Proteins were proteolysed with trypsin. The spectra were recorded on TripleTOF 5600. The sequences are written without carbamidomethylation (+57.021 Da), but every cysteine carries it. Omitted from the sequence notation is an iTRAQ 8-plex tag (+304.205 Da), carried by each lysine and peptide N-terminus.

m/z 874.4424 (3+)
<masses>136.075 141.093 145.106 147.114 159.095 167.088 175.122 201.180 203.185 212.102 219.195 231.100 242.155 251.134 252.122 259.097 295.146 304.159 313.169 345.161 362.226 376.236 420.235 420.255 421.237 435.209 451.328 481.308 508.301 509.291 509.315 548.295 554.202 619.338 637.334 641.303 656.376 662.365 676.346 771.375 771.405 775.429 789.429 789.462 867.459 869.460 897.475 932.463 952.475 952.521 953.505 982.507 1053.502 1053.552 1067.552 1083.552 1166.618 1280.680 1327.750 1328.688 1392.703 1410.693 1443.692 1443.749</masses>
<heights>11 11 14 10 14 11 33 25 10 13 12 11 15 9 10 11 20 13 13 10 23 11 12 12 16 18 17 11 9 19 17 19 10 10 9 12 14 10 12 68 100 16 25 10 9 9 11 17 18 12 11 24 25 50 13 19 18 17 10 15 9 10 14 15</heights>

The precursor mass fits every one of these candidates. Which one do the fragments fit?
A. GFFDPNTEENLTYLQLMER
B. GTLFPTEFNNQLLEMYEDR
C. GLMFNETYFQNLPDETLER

It's A: GFFDPNTEENLTYLQLMER. Matched b and y fragment ions: 14 for A, 1 for B and 3 for C.

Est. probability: 0.99
Labelled peaks: y1 = 175.122, y2 = 304.159, y3 = 435.209, y4 = 548.295, y5 = 676.346, y6 = 789.429, y7 = 952.475, y8 = 1053.552, y9 = 1166.618, y10 = 1280.680, b2 = 509.315, b3 = 656.376, b4 = 771.405, b6 = 982.507, b7 = 1083.552, y11-NH3 = 1392.703, a2 = 481.308, Y immonium = 136.075